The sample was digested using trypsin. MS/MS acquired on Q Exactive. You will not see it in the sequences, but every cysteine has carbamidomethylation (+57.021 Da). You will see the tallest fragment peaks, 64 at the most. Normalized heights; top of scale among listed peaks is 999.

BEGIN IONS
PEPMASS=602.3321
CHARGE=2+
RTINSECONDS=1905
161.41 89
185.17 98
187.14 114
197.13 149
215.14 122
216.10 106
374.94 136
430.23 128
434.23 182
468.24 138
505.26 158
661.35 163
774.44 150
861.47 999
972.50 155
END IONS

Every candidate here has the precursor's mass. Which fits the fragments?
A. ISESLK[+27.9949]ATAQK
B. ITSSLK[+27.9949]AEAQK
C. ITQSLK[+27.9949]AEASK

C

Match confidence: 0.90
Interpreted peaks:
187.14,a(2)
197.13,b(2)-H2O
215.14,b(2)
216.10,int. QS
430.23,b(4)
434.23,y(4)
505.26,y(5)
661.35,y(6)
774.44,y(7)
861.47,y(8)
972.50,y(9)-NH3